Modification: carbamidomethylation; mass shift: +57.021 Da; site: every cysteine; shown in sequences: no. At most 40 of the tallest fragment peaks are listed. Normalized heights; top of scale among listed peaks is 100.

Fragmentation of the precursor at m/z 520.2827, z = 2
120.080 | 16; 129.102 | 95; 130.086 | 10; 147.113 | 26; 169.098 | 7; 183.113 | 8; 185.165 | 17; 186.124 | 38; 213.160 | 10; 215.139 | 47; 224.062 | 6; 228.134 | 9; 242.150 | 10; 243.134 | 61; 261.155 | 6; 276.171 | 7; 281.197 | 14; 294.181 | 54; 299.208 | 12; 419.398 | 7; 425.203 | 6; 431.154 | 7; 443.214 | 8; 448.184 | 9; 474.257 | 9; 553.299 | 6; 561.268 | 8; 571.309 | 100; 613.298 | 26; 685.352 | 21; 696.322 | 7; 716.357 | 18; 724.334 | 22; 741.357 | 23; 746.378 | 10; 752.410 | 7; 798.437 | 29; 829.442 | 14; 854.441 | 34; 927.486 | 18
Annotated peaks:
| m/z | ion |
|---|---|
| 120.080 | immonium F |
| 129.102 | y1-H2O |
| 130.086 | y1-NH3 |
| 147.113 | y1 |
| 169.098 | b2-NH3 |
| 186.124 | b2 |
| 276.171 | y2-H2O |
| 281.197 | b3-H2O |
| 294.181 | y2 |
| 299.208 | b3 |
| 448.184 | internal QGFD |
| 613.298 | y5 |
| 724.334 | y6-NH3 |
| 741.357 | y6 |
| 746.378 | b7 |
| 854.441 | y7 |
Top hit: GKIQGFDFK
Certainty: confident, 99%
Could also be: none found
Precursor error: +1.0 ppm | Explained intensity: 48% | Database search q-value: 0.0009 | Protein match: Chalcone isomerase domain-containing protein (Fjoh_0456, A5FMS3) | Residues: 159-167 | Protein's organism: Flavobacterium johnsoniae | Observed mass: 1038.551 Da | Order taken from the database: G1-K2, G5-D7

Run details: The material is from Flavobacterium johnsoniae UW101. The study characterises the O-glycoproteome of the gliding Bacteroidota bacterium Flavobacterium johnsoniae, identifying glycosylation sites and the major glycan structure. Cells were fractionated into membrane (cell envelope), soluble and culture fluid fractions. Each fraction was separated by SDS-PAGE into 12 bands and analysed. Experimental condition: strain: UW101; extract: SDS-PAGE gel bands, trypsin digest. Peptides were generated by digestion with trypsin. Analysis was carried out on Orbitrap Fusion Lumos.